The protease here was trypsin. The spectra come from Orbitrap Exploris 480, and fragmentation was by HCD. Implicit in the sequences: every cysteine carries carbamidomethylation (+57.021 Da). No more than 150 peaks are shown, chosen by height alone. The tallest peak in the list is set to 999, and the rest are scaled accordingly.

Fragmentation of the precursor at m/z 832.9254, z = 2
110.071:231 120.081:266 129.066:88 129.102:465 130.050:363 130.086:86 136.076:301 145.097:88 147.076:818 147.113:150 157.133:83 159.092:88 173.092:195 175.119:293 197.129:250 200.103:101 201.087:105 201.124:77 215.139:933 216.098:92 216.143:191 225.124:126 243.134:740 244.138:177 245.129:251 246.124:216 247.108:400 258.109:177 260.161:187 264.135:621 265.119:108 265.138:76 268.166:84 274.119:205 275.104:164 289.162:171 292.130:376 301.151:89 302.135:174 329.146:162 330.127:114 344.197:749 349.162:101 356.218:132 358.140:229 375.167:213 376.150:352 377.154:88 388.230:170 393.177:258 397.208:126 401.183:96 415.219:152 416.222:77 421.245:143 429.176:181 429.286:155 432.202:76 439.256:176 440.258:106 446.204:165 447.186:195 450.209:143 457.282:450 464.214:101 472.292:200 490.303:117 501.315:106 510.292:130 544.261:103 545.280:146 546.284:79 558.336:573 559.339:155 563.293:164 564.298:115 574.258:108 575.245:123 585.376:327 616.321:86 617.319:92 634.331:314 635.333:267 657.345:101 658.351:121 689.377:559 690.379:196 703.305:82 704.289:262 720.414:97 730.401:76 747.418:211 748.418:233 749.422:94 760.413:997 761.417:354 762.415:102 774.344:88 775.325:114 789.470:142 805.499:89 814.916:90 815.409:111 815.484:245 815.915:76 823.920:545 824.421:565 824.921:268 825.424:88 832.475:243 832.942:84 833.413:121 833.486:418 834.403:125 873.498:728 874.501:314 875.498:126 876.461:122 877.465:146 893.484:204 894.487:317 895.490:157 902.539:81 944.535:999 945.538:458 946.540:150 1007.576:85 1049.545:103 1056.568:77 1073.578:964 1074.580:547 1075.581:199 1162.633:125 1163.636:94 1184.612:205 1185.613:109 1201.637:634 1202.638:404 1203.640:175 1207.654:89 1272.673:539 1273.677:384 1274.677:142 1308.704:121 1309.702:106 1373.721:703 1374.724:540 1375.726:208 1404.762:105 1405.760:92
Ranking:
* QYTAQEALAMGLVNR (very strong, 99%)
PTMs: none
Precursor mass error: +0.6 ppm
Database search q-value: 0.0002
Order taken from the database: Q1-Y2
Fragment assignments: [(136.076, "imm(Y)"), (145.097, "internal-TA-CO"), (173.092, "internal-TA"), (175.119, "y1+"), (200.103, "internal-AQ"), (201.087, "internal-EA"), (247.108, "internal-YT-H2O"), (258.109, "internal-QE"), (264.135, "a2+"), (265.119, "internal-YT"), (265.138, "a2+ M+1"), (274.119, "b2-H2O+"), (275.104, "b2-NH3+"), (289.162, "y2+"), (292.130, "b2+"), (301.151, "internal-TAQ"), (329.146, "internal-AQE"), (375.167, "b3-H2O+"), (376.150, "b3-NH3+"), (377.154, "b3-NH3+ M+1"), (388.230, "y3+"), (393.177, "b3+"), (446.204, "b4-H2O+"), (447.186, "b4-NH3+"), (464.214, "b4+"), (501.315, "y4+"), (558.336, "y5+"), (559.339, "y5+ M+1"), (574.258, "b5-H2O+"), (575.245, "b5-NH3+"), (689.377, "y6+"), (690.379, "y6+ M+1"), (703.305, "b6-H2O+"), (704.289, "b6-NH3+"), (760.413, "y7+"), (761.417, "y7+ M+1"), (762.415, "y7+ M+2"), (774.344, "b7-H2O+"), (775.325, "b7-NH3+"), (823.920, "prec-H2O++"), (824.421, "prec-H2O++ M+1"), (824.921, "prec-H2O++ M+2"), (825.424, "prec-H2O++ M+3"), (873.498, "y8+"), (874.501, "y8+ M+1"), (875.498, "y8+ M+2"), (944.535, "y9+"), (945.538, "y9+ M+1"), (946.540, "y9+ M+2"), (1073.578, "y10+"), (1074.580, "y10+ M+1"), (1075.581, "y10+ M+2"), (1184.612, "y11-NH3+"), (1185.613, "y11-NH3+ M+1"), (1201.637, "y11+"), (1202.638, "y11+ M+1"), (1203.640, "y11+ M+2"), (1272.673, "y12+"), (1273.677, "y12+ M+1"), (1274.677, "y12+ M+2"), (1373.721, "y13+"), (1374.724, "y13+ M+1"), (1375.726, "y13+ M+2")]